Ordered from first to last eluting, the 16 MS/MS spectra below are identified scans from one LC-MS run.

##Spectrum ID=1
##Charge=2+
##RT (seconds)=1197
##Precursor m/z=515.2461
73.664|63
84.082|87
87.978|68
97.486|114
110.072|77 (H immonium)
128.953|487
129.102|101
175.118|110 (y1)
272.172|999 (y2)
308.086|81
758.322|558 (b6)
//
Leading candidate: EHYGRDPR
Probability correct: 90%
Not ruled out: none close
Cleavages seen: 2 of 7
Organism: Saccharomyces cerevisiae
Precursor neutral mass: 1028.478 Da
Order not shown by the fragments: E1-D6

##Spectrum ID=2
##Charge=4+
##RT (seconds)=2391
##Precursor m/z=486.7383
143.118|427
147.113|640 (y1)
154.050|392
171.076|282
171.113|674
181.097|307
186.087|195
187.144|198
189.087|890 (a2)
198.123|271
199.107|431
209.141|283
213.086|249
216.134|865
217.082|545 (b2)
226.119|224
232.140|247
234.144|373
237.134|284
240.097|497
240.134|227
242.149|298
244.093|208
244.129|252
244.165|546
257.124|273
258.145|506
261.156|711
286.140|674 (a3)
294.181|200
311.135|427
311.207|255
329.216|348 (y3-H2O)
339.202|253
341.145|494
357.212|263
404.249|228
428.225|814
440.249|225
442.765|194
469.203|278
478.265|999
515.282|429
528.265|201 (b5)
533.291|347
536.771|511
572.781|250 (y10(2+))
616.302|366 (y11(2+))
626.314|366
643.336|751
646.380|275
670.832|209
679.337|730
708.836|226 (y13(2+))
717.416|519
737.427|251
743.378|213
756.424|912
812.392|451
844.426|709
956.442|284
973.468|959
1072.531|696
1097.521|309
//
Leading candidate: SEPTLNASSSDHKENSLK
Probability correct: 90%
Not ruled out: none close
Cleavages seen: 5 of 17
Organism: Saccharomyces cerevisiae
Precursor neutral mass: 1942.924 Da
Order not shown by the fragments: S1-E2, P3-L5, N6-A7, S9-L17

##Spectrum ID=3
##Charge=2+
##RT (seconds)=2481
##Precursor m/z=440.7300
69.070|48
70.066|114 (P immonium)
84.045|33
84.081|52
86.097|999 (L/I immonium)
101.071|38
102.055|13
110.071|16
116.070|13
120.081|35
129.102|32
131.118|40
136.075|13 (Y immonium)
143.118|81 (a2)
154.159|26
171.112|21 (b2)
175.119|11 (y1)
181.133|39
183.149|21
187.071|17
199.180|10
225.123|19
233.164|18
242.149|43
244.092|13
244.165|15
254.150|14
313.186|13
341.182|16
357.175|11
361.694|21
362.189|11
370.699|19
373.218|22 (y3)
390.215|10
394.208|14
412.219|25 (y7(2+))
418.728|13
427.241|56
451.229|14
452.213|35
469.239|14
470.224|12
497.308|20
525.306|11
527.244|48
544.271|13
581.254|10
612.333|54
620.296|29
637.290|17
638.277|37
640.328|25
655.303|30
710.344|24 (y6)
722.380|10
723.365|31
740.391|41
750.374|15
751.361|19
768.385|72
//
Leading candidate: GLSSYPTR
Probability correct: 85%
Not ruled out: none close
Cleavages seen: 4 of 7
Precursor neutral mass: 879.445 Da
Order not shown by the fragments: S3-Y5, P6-T7

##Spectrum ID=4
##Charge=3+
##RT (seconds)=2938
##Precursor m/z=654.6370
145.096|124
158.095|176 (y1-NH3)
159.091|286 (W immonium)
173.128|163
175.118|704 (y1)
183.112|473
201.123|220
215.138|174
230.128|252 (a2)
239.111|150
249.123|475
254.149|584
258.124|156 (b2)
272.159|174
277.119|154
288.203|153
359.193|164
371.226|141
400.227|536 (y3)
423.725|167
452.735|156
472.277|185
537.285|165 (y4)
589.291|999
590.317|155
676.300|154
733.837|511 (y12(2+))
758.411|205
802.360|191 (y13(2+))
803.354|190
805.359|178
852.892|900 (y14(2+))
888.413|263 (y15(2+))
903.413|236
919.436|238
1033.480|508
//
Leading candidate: WATHGRPEQVNC(+45.99)HPQR
Probability correct: 90%
Not ruled out: none close
Cleavages seen: 7 of 15
Organism: Saccharomyces cerevisiae
Precursor neutral mass: 1960.889 Da
Order not shown by the fragments: G5-C12, P14-Q15

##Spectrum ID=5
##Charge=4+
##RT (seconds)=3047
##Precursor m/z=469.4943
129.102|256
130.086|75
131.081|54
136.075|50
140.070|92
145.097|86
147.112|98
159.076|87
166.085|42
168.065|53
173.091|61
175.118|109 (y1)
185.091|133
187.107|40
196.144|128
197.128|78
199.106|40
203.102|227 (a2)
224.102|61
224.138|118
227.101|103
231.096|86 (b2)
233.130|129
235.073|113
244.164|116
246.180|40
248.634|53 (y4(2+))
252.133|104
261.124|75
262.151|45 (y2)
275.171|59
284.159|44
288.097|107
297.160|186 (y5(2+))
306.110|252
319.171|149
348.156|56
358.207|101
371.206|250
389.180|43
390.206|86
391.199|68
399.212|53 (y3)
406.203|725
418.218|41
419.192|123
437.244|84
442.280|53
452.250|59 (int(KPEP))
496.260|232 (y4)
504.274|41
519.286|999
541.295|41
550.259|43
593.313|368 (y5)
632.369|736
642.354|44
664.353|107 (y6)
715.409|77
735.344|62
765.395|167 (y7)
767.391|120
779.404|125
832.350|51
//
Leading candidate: TESVKPEPEITAPPHSR
Probability correct: 99%
Not ruled out: none close
Cleavages seen: 8 of 16
Organism: Saccharomyces cerevisiae
Precursor neutral mass: 1873.948 Da
Order not shown by the fragments: T1-E2, S3-I10

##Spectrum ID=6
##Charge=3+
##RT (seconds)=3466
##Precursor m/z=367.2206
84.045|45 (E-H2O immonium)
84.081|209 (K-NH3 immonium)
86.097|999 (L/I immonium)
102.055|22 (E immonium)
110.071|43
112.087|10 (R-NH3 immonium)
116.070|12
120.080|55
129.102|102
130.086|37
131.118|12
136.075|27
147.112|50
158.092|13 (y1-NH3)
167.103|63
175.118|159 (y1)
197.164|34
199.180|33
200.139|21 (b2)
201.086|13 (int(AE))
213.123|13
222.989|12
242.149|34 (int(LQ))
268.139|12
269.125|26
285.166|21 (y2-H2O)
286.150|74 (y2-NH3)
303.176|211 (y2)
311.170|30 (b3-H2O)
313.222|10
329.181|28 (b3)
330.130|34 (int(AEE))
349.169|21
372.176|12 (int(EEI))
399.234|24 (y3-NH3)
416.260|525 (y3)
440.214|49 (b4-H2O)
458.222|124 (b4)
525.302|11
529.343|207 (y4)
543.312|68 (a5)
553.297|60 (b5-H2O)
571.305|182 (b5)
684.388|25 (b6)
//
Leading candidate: KAEEILLQR
Probability correct: 99%
Not ruled out: none close
Cleavages seen: 7 of 8
Organism: Saccharomyces cerevisiae
Precursor neutral mass: 1098.640 Da
Order not shown by the fragments: K1-A2

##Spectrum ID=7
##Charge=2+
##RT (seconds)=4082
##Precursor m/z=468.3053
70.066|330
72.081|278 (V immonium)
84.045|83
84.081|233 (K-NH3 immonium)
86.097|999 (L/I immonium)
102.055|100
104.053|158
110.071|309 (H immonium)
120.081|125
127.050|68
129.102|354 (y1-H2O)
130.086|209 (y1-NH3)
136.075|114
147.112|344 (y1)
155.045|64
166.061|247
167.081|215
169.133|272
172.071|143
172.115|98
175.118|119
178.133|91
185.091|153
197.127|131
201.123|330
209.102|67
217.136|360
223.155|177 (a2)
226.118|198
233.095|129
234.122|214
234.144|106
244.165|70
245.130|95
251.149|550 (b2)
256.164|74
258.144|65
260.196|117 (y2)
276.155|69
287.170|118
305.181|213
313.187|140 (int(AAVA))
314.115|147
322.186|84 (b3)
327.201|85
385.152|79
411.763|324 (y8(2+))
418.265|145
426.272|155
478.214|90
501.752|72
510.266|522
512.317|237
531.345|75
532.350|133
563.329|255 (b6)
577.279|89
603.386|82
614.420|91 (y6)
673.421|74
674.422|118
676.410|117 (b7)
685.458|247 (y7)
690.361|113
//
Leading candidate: LHAAVALIK
Probability correct: 99%
Not ruled out: none close
Cleavages seen: 6 of 8
Organism: Saccharomyces cerevisiae
Precursor neutral mass: 934.596 Da
Order not shown by the fragments: A4-A6
Probably co-isolated: EMAALIASK/2 at m/z 467.26, with y2 234.144, y3 305.181, y4 418.265, y5 531.345, y7 673.421

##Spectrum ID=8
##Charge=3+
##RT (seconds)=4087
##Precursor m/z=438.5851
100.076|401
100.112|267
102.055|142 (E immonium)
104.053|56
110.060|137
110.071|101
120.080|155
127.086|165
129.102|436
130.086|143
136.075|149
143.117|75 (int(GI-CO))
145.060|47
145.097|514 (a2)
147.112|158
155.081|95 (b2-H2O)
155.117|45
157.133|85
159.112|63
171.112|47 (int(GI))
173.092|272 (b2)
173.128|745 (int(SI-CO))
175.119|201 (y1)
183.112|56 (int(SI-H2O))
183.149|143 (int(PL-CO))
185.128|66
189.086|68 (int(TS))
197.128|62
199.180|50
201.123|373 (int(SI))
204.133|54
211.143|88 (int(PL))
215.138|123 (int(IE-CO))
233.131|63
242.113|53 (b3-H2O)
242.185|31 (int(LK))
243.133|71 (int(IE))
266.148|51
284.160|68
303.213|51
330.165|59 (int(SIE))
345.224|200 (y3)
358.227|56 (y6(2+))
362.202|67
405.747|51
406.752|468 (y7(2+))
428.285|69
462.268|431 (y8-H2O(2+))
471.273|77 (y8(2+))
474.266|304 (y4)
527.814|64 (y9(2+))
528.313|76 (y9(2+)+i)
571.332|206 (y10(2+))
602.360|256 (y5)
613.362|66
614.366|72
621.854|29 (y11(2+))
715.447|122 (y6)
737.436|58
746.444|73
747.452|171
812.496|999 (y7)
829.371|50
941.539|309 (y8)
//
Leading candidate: ATSIEPLKEGIR
Probability correct: 99%
Not ruled out: none close
Cleavages seen: 10 of 11
Organism: Saccharomyces cerevisiae
Precursor neutral mass: 1312.733 Da
Order not shown by the fragments: G10-I11

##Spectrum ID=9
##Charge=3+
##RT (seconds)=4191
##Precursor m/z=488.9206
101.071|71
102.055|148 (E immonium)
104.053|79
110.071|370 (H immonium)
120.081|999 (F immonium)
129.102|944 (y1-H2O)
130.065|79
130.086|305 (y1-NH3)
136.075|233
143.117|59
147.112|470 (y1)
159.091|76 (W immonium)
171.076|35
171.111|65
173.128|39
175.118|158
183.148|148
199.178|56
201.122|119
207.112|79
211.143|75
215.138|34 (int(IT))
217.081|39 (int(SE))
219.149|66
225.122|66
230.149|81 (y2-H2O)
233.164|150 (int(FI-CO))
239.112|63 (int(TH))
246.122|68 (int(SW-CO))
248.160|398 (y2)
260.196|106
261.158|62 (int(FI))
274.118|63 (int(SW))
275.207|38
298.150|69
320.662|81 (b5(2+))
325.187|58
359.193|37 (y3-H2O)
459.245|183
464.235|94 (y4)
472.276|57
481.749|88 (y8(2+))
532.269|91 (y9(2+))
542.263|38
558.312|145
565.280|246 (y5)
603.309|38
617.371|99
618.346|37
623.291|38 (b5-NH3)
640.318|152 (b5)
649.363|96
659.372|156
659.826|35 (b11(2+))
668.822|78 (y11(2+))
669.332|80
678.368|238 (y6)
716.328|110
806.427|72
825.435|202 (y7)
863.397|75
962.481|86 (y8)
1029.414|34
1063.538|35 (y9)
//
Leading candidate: KSWTHFITSETK
Probability correct: 99%
Not ruled out: none close
Cleavages seen: 9 of 11
Organism: Saccharomyces cerevisiae
Precursor neutral mass: 1463.740 Da
Order not shown by the fragments: S2-W3, S9-E10

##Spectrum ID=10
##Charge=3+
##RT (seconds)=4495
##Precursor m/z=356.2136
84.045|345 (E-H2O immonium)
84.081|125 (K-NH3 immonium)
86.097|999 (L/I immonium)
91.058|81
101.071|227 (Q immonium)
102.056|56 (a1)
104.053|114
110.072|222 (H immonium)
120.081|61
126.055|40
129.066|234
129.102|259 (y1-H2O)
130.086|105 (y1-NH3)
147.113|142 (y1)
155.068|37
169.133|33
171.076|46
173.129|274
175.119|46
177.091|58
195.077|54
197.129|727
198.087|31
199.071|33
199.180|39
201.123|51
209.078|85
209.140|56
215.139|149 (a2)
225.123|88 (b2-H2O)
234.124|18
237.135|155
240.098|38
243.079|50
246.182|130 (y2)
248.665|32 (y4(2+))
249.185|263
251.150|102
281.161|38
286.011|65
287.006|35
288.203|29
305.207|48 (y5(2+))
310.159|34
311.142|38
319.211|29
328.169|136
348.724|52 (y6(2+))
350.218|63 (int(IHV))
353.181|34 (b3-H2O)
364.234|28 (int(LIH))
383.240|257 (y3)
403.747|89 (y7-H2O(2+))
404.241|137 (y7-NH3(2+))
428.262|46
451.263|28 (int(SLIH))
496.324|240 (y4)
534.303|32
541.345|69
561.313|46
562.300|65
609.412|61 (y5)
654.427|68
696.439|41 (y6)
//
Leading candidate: EIQSLIHVK
Probability correct: 99%
Not ruled out: none close
Cleavages seen: 6 of 8
Organism: Saccharomyces cerevisiae
Precursor neutral mass: 1065.619 Da
Order not shown by the fragments: E1-Q3

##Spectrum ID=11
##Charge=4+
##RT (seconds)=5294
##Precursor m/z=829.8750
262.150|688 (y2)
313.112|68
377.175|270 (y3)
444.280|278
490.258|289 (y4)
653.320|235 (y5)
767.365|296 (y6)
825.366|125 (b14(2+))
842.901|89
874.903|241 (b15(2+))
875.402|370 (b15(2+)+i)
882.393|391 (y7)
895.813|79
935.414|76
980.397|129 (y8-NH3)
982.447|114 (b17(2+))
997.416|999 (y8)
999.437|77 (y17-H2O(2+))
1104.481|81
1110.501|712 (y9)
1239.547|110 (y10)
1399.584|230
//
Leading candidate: KKGPESFEM(+15.99)NHYNAVTNNELDDNYLDSR
Probability correct: 90%
Not ruled out: none close
Cleavages seen: 12 of 27
Organism: Saccharomyces cerevisiae
Precursor neutral mass: 3315.471 Da
Order not shown by the fragments: K1-A14, T16-N17, S27-R28

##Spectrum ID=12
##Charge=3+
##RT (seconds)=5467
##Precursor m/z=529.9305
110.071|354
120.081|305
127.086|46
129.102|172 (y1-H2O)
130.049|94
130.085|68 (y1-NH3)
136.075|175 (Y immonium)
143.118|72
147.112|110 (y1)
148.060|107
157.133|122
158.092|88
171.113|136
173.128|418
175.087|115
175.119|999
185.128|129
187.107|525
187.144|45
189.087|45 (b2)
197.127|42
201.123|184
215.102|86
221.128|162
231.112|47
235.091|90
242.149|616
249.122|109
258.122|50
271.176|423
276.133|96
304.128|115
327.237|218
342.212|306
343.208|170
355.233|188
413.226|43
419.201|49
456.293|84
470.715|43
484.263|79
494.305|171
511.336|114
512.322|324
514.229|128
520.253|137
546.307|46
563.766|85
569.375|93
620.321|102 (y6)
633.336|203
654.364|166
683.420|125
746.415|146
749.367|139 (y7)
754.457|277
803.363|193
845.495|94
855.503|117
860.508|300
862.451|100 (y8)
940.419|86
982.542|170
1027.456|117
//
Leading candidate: STSTYSVIESESGLK
Probability correct: 90%
Not ruled out: none close
Cleavages seen: 5 of 14
Organism: Saccharomyces cerevisiae
Precursor neutral mass: 1586.770 Da
Order not shown by the fragments: S1-T2, S3-V7, S10-L14

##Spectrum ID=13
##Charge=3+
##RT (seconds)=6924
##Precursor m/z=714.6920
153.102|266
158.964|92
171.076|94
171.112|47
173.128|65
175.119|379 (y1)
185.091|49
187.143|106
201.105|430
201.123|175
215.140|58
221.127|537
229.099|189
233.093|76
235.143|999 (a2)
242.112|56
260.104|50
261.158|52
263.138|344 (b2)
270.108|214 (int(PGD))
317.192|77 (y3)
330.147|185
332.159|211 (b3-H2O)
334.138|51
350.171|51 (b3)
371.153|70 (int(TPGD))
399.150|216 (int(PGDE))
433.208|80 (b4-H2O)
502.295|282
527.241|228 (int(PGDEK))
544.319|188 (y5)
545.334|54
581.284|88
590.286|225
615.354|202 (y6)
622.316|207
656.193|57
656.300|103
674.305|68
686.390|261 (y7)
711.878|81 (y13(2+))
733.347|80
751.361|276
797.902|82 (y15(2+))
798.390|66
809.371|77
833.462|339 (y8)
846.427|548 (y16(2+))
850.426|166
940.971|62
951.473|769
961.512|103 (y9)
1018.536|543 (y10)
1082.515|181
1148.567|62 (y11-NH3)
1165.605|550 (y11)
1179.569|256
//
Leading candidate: VYSTPGDEKFGQFAANLAAR
Probability correct: 99%
Not ruled out: none close
Cleavages seen: 14 of 19
Organism: Saccharomyces cerevisiae
Precursor neutral mass: 2141.054 Da
Order not shown by the fragments: V1-Y2, G6-D7, E8-K9, N16-L17

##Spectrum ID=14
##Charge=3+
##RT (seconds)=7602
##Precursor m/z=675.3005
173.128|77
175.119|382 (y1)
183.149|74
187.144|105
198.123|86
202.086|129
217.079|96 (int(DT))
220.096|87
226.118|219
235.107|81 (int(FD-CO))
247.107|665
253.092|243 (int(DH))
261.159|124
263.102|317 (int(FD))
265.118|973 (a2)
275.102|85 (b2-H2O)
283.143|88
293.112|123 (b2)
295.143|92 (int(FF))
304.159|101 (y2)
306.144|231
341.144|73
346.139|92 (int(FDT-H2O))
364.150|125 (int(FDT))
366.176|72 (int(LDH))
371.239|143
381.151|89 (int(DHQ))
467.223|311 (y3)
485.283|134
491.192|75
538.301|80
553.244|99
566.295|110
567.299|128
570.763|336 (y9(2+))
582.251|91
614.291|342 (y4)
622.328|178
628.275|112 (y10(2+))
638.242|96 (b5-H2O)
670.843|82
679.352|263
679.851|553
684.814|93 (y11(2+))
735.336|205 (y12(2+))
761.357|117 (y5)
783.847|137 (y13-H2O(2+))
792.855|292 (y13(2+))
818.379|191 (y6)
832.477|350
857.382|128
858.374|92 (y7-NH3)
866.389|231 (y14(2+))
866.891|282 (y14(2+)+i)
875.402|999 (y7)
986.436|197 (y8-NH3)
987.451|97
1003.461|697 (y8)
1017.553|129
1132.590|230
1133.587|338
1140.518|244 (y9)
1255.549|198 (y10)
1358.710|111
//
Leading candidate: EYFDTLDHQGGFFYER
Probability correct: 99%
Not ruled out: none close
Cleavages seen: 14 of 15
Organism: Saccharomyces cerevisiae
Precursor neutral mass: 2022.880 Da
Order not shown by the fragments: E1-Y2

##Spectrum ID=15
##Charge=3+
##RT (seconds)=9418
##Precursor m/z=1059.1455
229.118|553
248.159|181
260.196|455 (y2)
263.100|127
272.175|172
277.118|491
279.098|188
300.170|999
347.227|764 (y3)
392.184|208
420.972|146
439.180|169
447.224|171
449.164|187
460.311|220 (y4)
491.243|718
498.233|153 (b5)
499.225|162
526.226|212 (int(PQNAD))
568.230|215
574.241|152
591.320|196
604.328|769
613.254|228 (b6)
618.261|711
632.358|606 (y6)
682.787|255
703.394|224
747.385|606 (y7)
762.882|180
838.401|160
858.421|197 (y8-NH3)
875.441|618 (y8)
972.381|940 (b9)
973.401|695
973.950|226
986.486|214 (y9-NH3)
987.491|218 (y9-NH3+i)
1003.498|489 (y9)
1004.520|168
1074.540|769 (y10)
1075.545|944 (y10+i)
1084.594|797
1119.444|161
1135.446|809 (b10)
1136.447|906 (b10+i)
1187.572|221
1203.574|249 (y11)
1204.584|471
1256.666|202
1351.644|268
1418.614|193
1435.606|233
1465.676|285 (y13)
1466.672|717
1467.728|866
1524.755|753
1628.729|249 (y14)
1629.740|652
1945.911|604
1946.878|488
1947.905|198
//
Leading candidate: SPQNADTEEYVEALYDFEAQQDGDLSLK
Probability correct: 99%
Not ruled out: none close
Cleavages seen: 15 of 27
Organism: Saccharomyces cerevisiae
Precursor neutral mass: 3174.415 Da
Order not shown by the fragments: S1-A5, T7-E9, V11-L14, D16-F17, G23-D24, L27-K28

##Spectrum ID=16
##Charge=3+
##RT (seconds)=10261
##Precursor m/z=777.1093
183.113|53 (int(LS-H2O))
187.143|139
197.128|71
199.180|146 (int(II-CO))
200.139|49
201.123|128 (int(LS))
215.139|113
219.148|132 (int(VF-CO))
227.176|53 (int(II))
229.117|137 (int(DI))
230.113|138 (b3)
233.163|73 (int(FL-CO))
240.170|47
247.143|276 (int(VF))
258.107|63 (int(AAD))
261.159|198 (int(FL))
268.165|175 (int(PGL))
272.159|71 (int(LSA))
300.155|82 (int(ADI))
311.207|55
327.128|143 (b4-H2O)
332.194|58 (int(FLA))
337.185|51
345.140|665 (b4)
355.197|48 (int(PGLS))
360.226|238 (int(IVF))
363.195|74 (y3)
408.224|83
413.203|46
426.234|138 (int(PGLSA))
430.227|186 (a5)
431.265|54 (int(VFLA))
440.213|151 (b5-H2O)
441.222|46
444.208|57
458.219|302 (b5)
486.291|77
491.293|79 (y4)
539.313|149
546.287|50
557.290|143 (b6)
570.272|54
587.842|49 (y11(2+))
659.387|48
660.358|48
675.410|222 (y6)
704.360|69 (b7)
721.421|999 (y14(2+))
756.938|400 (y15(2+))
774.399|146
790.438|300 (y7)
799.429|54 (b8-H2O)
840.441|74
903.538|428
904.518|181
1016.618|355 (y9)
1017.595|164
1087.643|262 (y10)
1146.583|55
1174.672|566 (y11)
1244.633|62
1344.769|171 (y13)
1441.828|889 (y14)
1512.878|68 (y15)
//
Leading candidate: SAADIVFLAPGLSAIIDALKTSR
Probability correct: 99%
Not ruled out: none close
Cleavages seen: 15 of 22
Precursor neutral mass: 2328.306 Da
Order not shown by the fragments: S1-A3, G11-L12, A18-L19, T21-R23

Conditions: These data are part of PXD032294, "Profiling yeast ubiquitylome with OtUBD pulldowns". Organism: Saccharomyces cerevisiae. The sample: material: whole cell lysate, affinity pulldown eluate; medium: YPD; time: mid-exponential phase. Cleavage enzyme: trypsin. Mass spectrometer used: Q Exactive.